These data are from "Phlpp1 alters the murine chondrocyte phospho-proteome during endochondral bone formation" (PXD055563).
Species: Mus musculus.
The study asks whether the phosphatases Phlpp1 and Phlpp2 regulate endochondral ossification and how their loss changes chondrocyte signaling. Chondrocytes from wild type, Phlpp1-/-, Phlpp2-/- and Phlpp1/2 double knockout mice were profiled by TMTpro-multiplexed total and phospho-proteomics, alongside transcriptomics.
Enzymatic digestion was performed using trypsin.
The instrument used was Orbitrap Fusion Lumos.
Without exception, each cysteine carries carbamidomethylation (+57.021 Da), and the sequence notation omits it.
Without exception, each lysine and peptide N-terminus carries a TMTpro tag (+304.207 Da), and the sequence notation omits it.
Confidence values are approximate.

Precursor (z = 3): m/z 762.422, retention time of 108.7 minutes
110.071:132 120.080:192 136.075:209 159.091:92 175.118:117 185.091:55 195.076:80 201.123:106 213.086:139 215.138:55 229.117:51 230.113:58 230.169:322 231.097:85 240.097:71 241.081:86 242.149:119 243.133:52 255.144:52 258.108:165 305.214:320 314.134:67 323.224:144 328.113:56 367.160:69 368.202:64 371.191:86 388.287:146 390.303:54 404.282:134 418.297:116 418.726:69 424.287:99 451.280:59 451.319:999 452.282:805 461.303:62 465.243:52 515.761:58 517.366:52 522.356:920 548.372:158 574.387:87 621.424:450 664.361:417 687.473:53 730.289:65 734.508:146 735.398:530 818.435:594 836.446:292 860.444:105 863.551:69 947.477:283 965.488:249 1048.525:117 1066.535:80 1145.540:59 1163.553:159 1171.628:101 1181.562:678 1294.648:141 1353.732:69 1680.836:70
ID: FPDATETDLQELVAK [very strong, 99%]
Monoisotopic mass: 2284.2448 Da
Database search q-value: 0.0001
Taxon: Bos taurus
Order not fixed by the main ion series: P2-D3
Fragment assignments:
120.080	immonium F
185.091	int. PD-CO
201.123	int. DL-CO
213.086	int. PD
215.138	int. EL-CO
229.117	int. DL
230.113	int. QE-CO
231.097	int. TE
240.097	int. QE-H2O
242.149	int. LQ
243.133	int. EL
258.108	int. QE
305.214	intact tag
371.191	int. LQE
424.287	a1
451.319	y1
452.282	b1
522.356	y2
621.424	y3
664.361	b3
734.508	y4
735.398	b4
818.435	b5-H2O
836.446	b5
860.444	y13-NH3²⁺
863.551	y5
947.477	b6-H2O
965.488	b6
1048.525	b7-H2O
1066.535	b7
1163.553	b8-H2O
1181.562	b8
1294.648	b9